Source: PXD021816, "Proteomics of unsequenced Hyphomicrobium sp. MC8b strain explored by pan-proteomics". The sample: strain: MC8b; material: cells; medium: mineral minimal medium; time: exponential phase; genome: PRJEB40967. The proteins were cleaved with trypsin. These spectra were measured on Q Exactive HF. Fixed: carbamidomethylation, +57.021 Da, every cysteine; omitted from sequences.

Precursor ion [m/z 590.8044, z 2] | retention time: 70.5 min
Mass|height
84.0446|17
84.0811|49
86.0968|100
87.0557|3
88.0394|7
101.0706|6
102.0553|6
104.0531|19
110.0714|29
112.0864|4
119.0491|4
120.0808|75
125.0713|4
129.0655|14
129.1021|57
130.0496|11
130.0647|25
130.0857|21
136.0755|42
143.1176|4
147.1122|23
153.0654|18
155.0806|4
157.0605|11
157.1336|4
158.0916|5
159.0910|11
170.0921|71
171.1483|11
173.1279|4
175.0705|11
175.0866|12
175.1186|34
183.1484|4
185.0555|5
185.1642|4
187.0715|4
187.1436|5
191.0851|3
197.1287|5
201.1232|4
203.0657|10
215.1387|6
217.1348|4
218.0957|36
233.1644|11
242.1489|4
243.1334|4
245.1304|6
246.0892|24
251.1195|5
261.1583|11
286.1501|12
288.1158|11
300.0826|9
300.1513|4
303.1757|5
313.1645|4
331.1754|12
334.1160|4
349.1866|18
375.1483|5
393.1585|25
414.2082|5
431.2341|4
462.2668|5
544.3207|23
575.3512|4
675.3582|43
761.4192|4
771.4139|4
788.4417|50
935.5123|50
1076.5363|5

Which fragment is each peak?
y1 +R at 175.1186; y2 +Q at 303.1757; y3 +Q at 431.2341; y4 +L at 544.3207; y5 +M at 675.3582; y6 +L at 788.4417; y7 +F at 935.5123; b2 +NM at 246.0892; b3 +F at 393.1585; y1-NH3 at 158.0916; y2-NH3 at 286.1501; y3-NH3 at 414.2082; y6-NH3 at 771.4139; b3-H2O at 375.1483; a1 at 87.0557; a2 at 218.0957; LM-CO internal at 217.1348; FL-CO internal at 233.1644; LQ internal at 242.1489; LM internal at 245.1304; FL internal at 261.1583; immonium Q-NH3 at 84.0446; immonium L/I at 86.0968; immonium Q at 101.0706; immonium M at 104.0531; immonium R-NH3 at 112.0864; immonium F at 120.0808

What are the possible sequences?
NMFLMLQQR
Probability: 0.99